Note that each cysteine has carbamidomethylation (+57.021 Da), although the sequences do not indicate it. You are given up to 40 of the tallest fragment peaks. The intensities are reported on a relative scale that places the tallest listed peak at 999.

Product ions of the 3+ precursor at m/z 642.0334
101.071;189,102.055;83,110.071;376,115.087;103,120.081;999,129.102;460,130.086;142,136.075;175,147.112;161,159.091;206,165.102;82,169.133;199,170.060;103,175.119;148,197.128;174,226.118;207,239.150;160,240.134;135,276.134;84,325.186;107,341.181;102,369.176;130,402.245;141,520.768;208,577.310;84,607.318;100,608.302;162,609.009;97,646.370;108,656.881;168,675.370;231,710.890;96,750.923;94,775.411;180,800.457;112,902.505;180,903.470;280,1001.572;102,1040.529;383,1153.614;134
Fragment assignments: y1 +K = 147.112, y8 = 902.505, y9 +V = 1001.572, y12(2+) +PTL = 656.881, y14(2+) +ST = 750.923, y15(2+) +V = 800.457, y17(3+) +PQ = 609.009, b2 +VP = 197.128, b3 +Q = 325.186, y1-H2O = 129.102, y1-NH3 = 130.086, a2 = 169.133, imm(Q) = 101.071, imm(E) = 102.055
First choice: VPQVSTPTLVEVSRNLGK
Conf.: 0.90
PTMs: none; Chemical formula: C84H146N24O27; Calculated mass: 1923.0789 Da; Mass error: -0.3 ppm; Protein's organism: Homo sapiens; Observed mass: 1923.078 Da; Residues whose order the peaks leave open: S5-T6, P7-L9, E11-G17
Apparently also in the isolation window: QKPDGVFQEDAPVIHQEMIGGLR/4 at m/z 641.83, with y1 = 175.119, y4 = 402.245, y6 = 646.370, y7 = 775.411, y8 = 903.470, y9 = 1040.529, y10 = 1153.614

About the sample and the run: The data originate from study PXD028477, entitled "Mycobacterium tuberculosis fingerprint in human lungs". Species in the dataset: Homo sapiens and Mycobacterium tuberculosis H37Rv. Digestion of the proteins employed trypsin. Acquisition instrument: Q Exactive HF-X.